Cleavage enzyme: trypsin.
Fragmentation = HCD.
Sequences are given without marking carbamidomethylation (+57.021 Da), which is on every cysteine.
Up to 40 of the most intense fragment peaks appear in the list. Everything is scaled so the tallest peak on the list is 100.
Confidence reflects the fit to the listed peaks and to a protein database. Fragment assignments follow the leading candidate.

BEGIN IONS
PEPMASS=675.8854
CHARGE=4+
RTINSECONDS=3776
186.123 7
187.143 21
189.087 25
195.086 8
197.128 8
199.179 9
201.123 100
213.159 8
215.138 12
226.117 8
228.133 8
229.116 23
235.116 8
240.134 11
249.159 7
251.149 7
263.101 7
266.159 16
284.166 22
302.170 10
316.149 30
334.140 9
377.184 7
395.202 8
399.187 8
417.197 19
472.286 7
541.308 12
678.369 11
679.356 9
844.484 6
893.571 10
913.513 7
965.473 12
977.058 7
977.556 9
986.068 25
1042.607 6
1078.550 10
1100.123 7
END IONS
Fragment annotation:
541.308  y5
678.369  y6
965.473  y9
1078.550  y10
986.068  y17++
1042.607  y18++
1100.123  y19++
201.123  b2
302.170  b3
266.159  y2-H2O
395.202  y7-H2O++
977.058  y17-H2O++
977.556  y17-NH3++
189.087  internal TS
195.086  internal HG
197.128  internal PV
213.159  internal VL
229.116  internal LD
251.149  internal LH
316.149  internal SLD
417.197  internal TSLD
Likeliest peptide: TVTSLDLPVLRWLKLSAEHGSLHK
P(correct): 90%
PTMs: none
Monoisotopic mass: 2699.5123 Da
Mass error: +0.1 ppm
Explained intensity: 66%
Stretches of unproven order: T1-V2, S4-L5, P8-K14, S16-E18, G20-K24